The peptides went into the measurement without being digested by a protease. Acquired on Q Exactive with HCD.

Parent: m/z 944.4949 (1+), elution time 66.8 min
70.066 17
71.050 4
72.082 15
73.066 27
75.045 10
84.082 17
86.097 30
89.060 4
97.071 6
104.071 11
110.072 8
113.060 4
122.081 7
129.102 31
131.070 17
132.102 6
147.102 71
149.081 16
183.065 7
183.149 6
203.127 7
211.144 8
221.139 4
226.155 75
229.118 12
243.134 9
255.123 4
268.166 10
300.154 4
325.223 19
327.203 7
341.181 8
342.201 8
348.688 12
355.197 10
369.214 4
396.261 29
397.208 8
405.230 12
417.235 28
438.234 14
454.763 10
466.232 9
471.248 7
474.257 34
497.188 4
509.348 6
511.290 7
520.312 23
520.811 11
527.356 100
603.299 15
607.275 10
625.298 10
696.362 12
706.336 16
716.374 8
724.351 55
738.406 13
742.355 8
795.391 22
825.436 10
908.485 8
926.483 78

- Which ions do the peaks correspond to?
  417.24 y4 | 474.26 y5 +G | 603.30 y6 +E | 716.37 y7 +I | 229.12 b2 +VE | 342.20 b3 +I | 471.25 b4 +E | 738.41 b7 +GPL | 825.44 b8 +S | 926.48 precursor-H2O | 268.17 internal-GPL | 300.15 internal-IEG | 355.20 internal-GPLS | 397.21 internal-IEGP | 70.07 immonium P | 72.08 immonium V | 86.10 immonium L/I

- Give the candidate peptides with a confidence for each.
  VEIEGPLST
ID confidence: 0.95
Also possible: n/a